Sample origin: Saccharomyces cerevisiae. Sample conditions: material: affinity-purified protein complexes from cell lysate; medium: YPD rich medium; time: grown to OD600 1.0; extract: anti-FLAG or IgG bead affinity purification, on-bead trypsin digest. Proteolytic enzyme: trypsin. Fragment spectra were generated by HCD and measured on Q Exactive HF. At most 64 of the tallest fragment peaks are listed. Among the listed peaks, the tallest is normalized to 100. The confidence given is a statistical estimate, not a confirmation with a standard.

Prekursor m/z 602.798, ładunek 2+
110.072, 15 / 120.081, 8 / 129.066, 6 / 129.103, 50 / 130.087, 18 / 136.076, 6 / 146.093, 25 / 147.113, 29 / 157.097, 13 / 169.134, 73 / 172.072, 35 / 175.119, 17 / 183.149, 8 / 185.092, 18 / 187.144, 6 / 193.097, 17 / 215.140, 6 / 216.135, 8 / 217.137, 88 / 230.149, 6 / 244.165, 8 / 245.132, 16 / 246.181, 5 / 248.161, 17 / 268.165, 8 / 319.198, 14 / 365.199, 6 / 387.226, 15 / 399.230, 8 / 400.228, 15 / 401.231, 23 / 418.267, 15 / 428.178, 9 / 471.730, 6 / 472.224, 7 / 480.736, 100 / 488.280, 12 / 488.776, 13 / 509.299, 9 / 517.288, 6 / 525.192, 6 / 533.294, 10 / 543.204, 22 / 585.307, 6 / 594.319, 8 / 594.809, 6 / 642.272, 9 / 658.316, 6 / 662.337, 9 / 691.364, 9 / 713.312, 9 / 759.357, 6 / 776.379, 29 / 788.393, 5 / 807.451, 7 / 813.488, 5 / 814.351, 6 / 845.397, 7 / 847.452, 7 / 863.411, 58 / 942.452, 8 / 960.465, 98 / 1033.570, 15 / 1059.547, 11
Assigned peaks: 129.103 = y1-H2O, 130.087 = y1-NH3, 147.113 = y1, 157.097 = int(PS-CO), 185.092 = int(PS), 217.137 = a2, 230.149 = y2-H2O, 245.132 = b2, 248.161 = y2, 319.198 = y3, 418.267 = y4, 428.178 = int(PSNE), 471.730 = y9-H2O++, 472.224 = y9-NH3++, 480.736 = y9++, 533.294 = y5, 543.204 = int(PSNED), 642.272 = int(PSNEDV), 662.337 = y6, 759.357 = y7-NH3, 776.379 = y7, 845.397 = y8-H2O, 863.411 = y8, 942.452 = y9-H2O, 960.465 = y9
Best match: IMPSNEDVATK, very strong
Modifications: none; Theoretical neutral mass: 1203.5805 Da; Matched intensity: 59%; Source protein: Nascent polypeptide-associated complex subunit alpha (EGD2, P38879); Location: 90-100; Taxon: Saccharomyces cerevisiae; Precursor neutral mass: 1203.581 Da; Residues whose order the peaks leave open: I1-M2